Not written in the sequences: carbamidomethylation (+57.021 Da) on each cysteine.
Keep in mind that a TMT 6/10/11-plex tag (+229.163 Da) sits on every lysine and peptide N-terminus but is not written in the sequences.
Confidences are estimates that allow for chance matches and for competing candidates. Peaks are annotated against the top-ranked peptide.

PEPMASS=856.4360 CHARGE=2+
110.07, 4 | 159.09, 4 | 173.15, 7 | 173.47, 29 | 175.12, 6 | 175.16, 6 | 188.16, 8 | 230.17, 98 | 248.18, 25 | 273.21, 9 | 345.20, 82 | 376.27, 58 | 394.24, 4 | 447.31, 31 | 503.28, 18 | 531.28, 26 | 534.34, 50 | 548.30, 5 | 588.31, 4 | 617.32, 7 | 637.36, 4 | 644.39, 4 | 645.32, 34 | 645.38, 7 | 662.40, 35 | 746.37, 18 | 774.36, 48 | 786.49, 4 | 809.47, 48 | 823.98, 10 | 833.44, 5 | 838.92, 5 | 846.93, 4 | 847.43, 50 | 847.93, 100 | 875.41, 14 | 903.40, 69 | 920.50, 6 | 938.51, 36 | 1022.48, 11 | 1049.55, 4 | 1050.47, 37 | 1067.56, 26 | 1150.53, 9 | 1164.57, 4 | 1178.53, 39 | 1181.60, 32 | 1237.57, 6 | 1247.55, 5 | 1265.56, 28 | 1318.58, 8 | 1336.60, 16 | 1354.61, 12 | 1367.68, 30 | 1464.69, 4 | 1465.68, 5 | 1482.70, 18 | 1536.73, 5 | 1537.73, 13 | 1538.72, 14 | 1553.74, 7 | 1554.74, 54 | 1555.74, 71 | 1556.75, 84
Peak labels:
ion	m/z
y1 +K	376.27
y2 +A	447.31
y3 +S	534.34
y4 +Q	662.40
y5 +F	809.47
y6 +E	938.51
y7 +E	1067.56
y8 +N	1181.60
y9 +W	1367.68
b1 +D	345.20
b2 +W	531.28
b3 +N	645.32
b4 +E	774.36
b5 +E	903.40
b6 +F	1050.47
b7 +Q	1178.53
b8 +S	1265.56
b9 +A	1336.60
y4-H2O	644.39
y4-NH3	645.38
y6-H2O	920.50
y7-H2O	1049.55
y8-NH3	1164.57
b8-H2O	1247.55
b9-H2O	1318.58
a2	503.28
a3	617.32
a4	746.37
a5	875.41
a6	1022.48
a7	1150.53
a8	1237.57
precursor-H2O(2+)	847.43
precursor-NH3(2+)	847.93
imm. W	159.09
tag ion	230.17
Putative peptide: DWNEEFQSAK
How sure: very strong, 99%
Mods: only the fixed ones; Chemical formula: C71[13C]8H116N16[15N]2O24; Monoisotopic mass: 1710.8619 Da; Precursor error: -2.6 ppm; Backbone bonds with an ion: 9 of 9; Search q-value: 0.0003; Species: Chaetomium thermophilum; Measured neutral mass: 1710.857 Da; Residues the ladder does not order: none

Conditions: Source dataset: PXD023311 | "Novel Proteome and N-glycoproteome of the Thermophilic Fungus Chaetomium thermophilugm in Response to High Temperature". The sample was obtained from Thermochaetoides thermophila. Sample details: strain: CGMCC 3.17990; material: mycelium; medium: CCM medium; time: 3 days growth; temperature: 30, 50 and 55 °C mixed in one TMT set; fraction: 8. Cleavage enzyme: trypsin. Recorded with HCD fragmentation (instrument: Q Exactive Plus).